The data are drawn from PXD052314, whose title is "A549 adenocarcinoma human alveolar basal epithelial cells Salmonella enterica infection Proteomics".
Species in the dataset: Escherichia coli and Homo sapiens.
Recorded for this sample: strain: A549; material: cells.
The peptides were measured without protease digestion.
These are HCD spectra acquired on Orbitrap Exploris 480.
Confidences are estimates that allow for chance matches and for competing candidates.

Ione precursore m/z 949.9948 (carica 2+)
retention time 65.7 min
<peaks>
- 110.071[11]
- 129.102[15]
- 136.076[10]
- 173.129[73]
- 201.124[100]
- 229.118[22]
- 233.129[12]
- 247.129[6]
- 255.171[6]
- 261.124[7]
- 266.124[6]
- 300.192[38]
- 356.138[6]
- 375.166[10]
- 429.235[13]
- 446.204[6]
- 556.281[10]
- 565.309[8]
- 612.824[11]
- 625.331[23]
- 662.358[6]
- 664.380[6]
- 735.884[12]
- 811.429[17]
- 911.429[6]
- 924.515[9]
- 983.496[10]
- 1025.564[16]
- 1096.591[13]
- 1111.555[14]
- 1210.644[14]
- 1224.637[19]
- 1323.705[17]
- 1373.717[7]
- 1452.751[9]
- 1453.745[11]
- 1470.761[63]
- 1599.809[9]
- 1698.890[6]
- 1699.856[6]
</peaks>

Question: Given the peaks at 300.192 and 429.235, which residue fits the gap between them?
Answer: The residue matching the gap of 129.043 is glutamate (E), residue mass 129.043.

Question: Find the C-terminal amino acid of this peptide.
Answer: E, that is, glutamate.

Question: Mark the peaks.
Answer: Imm-H (110.071), Imm-Y (136.076), a2 (173.129), b2 (201.124), y2-18 (229.118), internal PY-28 (233.129), y2 (247.129), internal PY (261.124), internal HQ (266.124), b3 (300.192), internal PYN (375.166), b4 (429.235), internal PYNA (446.204), y5 (625.331), y13(2+) (735.884), y7 (811.429), y8 (924.515), y9 (1025.564), y10 (1096.591), y11 (1210.644), y12 (1373.717), y13-18 (1452.751), y13-17 (1453.745), y13 (1470.761), y14 (1599.809)

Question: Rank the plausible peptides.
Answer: TVVEPYNATLSVHQLVE
Match confidence: high, 99%

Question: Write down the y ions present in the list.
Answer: y2, y5, y7, y8, y9, y10, y11, y12, y13 and y14.

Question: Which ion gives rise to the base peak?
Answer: m/z 201.124 is b2: the first 2 residues (TV), charge 1+.